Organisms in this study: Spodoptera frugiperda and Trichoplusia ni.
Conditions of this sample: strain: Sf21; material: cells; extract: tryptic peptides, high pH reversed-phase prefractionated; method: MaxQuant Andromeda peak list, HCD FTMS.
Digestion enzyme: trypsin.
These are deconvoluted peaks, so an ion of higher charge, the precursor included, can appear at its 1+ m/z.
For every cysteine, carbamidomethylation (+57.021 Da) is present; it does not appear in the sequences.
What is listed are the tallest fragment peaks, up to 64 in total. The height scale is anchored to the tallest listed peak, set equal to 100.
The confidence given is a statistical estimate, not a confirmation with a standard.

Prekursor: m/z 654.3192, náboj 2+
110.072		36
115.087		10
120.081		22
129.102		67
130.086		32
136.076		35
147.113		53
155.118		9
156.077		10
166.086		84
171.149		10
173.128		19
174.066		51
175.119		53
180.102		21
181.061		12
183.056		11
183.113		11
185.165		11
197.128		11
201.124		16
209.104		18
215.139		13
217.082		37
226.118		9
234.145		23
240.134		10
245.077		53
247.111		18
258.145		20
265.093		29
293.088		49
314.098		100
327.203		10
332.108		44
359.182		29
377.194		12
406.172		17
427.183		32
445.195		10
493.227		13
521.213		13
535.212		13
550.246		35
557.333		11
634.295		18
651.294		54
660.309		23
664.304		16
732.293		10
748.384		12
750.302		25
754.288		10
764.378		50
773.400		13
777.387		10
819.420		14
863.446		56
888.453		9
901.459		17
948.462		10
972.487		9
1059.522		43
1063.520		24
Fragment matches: 129.10 y1-H2O | 130.09 y1-NH3 | 147.11 y1 | 217.08 a2 | 234.15 y2 | 245.08 b2 | 314.10 b3-H2O | 332.11 b3 | 427.18 b4-H2O | 445.20 b4 | 493.23 y5 | 550.25 y6 | 651.29 y7 | 764.38 y8 | 863.45 y9
Match: DESIVITGGSDSK
Confidence: 0.99
Runners-up: none close
PTMs: none
Elemental formula: C53H90N14O24
Precursor error: -1.1 ppm
Intensity explained: 41%
Bond coverage: 9 of 12
Observed mass: 1306.624 Da
Residues whose order the peaks leave open: D1-E2, G9-D11